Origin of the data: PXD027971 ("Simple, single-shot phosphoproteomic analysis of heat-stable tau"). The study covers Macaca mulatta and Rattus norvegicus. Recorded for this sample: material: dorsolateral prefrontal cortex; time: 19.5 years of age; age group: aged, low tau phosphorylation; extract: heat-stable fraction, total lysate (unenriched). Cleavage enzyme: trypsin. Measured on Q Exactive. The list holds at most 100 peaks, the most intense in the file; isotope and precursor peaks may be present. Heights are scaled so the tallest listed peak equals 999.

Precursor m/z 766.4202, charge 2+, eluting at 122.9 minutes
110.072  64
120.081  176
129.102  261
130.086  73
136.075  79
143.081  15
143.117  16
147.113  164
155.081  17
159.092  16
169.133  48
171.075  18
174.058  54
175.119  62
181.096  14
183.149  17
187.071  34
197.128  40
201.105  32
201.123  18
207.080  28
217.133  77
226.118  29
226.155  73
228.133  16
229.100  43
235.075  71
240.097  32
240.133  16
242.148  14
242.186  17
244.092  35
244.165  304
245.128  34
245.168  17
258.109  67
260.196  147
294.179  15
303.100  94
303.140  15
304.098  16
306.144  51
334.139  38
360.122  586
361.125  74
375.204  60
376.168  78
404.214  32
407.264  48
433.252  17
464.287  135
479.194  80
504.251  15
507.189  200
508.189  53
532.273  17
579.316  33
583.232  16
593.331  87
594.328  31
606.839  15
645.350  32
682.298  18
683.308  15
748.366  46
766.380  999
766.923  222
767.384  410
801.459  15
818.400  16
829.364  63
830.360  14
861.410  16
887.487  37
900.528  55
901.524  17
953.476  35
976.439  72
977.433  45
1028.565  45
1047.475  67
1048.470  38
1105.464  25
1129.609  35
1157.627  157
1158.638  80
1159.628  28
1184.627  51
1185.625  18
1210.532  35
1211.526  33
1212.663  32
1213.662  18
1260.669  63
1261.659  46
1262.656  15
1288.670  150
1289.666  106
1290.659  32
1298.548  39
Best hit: YRLPALSVQEMPK
P(correct): 99%
Not ruled out: none
Mods: none
Chemical formula: C69H114N18O19S
Precursor error: +2.0 ppm
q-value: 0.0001
Neutral mass: 1530.826 Da
Order not shown by the fragments: Y1-R2, P4-L6
Fragment matches:
129.102 → y1-H2O+
130.086 → y1-NH3+
136.075 → imm Y
147.113 → y1+
226.155 → y2-H2O+
244.165 → y2+
245.168 → y2+ iso1
375.204 → y3+
433.252 → b3+
504.251 → y4+
579.316 → b10++
606.839 → y11++
801.459 → b7+
818.400 → y7+
900.528 → b8+
901.524 → b8+ iso1
1157.627 → b10+
1158.638 → b10+ iso1
1212.663 → y11+
1213.662 → y11+ iso1
1260.669 → a11+
1288.670 → b11+
1289.666 → b11+ iso1
1290.659 → b11+ iso2